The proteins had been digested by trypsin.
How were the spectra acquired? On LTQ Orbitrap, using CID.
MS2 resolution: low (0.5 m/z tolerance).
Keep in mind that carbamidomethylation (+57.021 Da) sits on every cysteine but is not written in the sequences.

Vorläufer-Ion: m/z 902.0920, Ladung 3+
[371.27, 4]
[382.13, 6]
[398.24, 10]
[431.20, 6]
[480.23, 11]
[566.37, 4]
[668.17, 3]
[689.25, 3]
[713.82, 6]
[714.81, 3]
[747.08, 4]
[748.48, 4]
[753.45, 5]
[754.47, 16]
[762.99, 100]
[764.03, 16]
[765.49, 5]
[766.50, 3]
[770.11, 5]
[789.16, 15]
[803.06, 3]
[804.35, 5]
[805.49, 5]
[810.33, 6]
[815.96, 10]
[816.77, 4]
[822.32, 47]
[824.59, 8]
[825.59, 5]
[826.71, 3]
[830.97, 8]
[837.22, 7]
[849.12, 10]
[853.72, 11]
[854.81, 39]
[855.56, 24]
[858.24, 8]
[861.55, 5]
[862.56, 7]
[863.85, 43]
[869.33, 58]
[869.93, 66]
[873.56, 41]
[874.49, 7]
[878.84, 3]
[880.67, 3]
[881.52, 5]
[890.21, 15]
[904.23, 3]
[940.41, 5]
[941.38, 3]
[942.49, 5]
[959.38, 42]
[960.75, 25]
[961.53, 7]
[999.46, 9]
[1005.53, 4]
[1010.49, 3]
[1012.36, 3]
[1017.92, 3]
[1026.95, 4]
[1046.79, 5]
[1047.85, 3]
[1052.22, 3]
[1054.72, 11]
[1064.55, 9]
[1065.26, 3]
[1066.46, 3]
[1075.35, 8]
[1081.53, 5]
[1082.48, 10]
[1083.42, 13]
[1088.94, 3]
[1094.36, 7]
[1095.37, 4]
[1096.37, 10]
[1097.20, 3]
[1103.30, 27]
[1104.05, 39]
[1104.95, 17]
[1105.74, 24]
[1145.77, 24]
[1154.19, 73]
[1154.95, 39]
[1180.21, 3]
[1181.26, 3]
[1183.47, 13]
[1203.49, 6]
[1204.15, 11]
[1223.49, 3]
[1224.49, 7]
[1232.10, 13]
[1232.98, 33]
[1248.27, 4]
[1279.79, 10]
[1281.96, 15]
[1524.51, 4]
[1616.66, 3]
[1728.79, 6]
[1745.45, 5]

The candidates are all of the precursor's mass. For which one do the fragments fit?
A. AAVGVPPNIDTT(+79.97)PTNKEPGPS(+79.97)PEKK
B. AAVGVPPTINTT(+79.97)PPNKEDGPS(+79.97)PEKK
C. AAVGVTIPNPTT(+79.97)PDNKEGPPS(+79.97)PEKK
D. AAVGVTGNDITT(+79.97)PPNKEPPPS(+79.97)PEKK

Pick D, AAVGVTGNDITT(+79.97)PPNKEPPPS(+79.97)PEKK. Number of matched b and y ions: 11 for A, 11 for B, 12 for C and 26 for D.

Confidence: firm, 98%
Explained peaks: 762.99 [y13 2+], 1154.19 [y20 2+], 869.93 [prec-H3PO4 3+], 959.38 [y8], 873.56 [b17 2+], 854.81 [y23 3+ or y15-H3PO4 2+], 1103.30 [y19 2+], 960.75 [y16 2+], 1281.96 [y23 2+], 1232.10 [y22 2+], 1183.47 [y22-H3PO4 2+], 853.72 [y14 2+ or b24 3+], 1054.72 [y19-H3PO4 2+], 480.23 [y8 2+], 1279.79 [b24 2+], 1082.48 [b12-H3PO4], 398.24 [b5], 999.46 [b11], 824.59 [b17-H3PO4 2+], 862.56 [y7], 1203.49 [y21 2+], 431.20 [y8-H3PO4 2+], 804.35 [y14-H3PO4 2+], 942.49 [y8-NH3], 861.55 [y8-H3PO4], 881.52 [b10-NH3], 765.49 [y6], 1017.92 [y17 2+], 1616.66 [b16], 668.17 [y5], 766.50 [y6 M+1]